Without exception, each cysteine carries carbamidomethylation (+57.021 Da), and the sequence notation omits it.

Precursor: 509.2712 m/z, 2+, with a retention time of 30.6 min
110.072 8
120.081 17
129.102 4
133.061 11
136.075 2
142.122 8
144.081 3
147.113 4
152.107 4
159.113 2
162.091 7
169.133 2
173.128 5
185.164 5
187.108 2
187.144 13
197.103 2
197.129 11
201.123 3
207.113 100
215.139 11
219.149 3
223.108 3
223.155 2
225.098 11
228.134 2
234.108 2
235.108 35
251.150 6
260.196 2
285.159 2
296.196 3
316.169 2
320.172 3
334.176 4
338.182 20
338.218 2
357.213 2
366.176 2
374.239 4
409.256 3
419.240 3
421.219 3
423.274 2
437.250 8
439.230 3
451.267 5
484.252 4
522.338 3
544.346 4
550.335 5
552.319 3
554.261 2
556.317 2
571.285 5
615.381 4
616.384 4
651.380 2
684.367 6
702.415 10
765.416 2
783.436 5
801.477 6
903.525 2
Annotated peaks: 133.06 [y(1) +N], 234.11 [y(2) +T], 484.25 [y(4) +HL], 571.29 [y(5) +S], 684.37 [y(6) +I], 783.44 [y(7) +V], 235.11 [b(2) +SF], 334.18 [b(3) +V], 554.26 [y(5)-NH3], 316.17 [b(3)-H2O], 207.11 [a(2)], 173.13 [int(IS-CO)], 187.14 [int(LT-CO)], 197.10 [int(SH-CO)], 197.13 [int(LT-H2O)], 201.12 [int(IS)], 215.14 [int(LT)], 223.16 [int(HL-CO)], 225.10 [int(SH)], 251.15 [int(HL)], 320.17 [int(ISH-H2O)], 338.18 [int(ISH)], 437.25 [int(VISH)], 439.23 [int(SHLT)], 451.27 [int(ISHL)], 110.07 [H immonium], 120.08 [F immonium]
Hits: {"SFVISHLTN": "99%"}
Modifications: none
Molecular formula: C46H72N12O14
Calculated mass: 1016.5291 Da
Precursor error: -1.2 ppm
Matched intensity: 71%
Cleavages seen: 6 of 8
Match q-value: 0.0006
Observed mass: 1016.528 Da
Termini: one end was not made by the enzyme
Residues the ladder does not order: S1-F2, H6-L7

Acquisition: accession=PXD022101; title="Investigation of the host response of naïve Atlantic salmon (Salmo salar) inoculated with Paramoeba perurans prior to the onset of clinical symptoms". Species of origin: Salmo salar. Naive Atlantic salmon were challenged with the amoeba Paramoeba perurans, the cause of amoebic gill disease, and gill and serum were sampled from unchallenged controls and at 2, 3, 4, 7, 9, 11 and 14 days post-inoculation (four fish per timepoint). Label-free proteomics compared each timepoint with naive controls to characterise the early host immune response. This deposit holds serum runs only. Conditions of this sample: material: blood serum. Proteins were subjected to digestion with trypsin. Instrument and fragmentation method: Q Exactive, HCD.